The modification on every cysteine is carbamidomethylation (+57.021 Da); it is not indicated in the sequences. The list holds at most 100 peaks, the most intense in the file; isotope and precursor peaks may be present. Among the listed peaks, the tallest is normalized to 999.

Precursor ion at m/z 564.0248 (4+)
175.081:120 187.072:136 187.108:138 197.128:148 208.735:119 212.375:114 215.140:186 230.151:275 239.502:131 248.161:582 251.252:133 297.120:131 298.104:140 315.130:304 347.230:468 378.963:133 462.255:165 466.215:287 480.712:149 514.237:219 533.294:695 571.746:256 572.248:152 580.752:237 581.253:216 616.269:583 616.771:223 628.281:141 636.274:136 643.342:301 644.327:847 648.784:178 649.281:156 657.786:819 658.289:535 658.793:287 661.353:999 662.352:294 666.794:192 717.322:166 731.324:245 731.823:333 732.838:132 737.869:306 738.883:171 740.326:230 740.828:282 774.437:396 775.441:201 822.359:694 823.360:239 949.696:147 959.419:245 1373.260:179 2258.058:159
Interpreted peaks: {"248.161": "y2 +TK", "347.230": "y3 +V", "462.255": "y4 +D", "533.294": "y5 +A", "661.353": "y6 +Q", "774.437": "y7 +I", "514.237": "b4", "628.281": "b5 +N", "822.359": "b7 +GH", "959.419": "b8 +H", "580.752": "b10²⁺ +SN", "616.269": "b11²⁺ +A", "666.794": "b12²⁺ +T", "740.326": "b13²⁺ +F", "230.151": "y2-H2O", "643.342": "y6-H2O", "644.327": "y6-NH3", "571.746": "b10-H2O²⁺", "657.786": "b12-H2O²⁺", "731.324": "b13-H2O²⁺", "187.072": "int. AD", "315.130": "int. QAD", "572.248": "b10-H2O²⁺ 13C", "581.253": "b10²⁺ 13C", "616.771": "b11²⁺ 13C", "658.289": "b12-H2O²⁺ 13C", "658.793": "b12-H2O²⁺ 13C2", "662.352": "y6 13C", "731.823": "b13-H2O²⁺ 13C", "740.828": "b13²⁺ 13C", "775.441": "y7 13C", "823.360": "b7 13C"}
Plausible peptides: {"NRQDNGHHSNATFIQADVTK": "secure"}
Modified residues: none
Precursor error: +0.8 ppm
Intensity explained: 76%
Bond coverage: 13 of 19
Protein: phosphoethanolamine N-methyltransferase (pmt, A0A8C4GPJ6)
Protein's organism: Dicentrarchus labrax
Order not fixed by the main ion series: N1-D4, G6-H7, S9-N10, T19-K20

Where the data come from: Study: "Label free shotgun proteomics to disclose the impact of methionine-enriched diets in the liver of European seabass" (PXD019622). The specimen is from Dicentrarchus labrax. The sample: material: liver; time: 85 days of feeding. Digestion protease: trypsin. The instrument in this experiment was Q Exactive.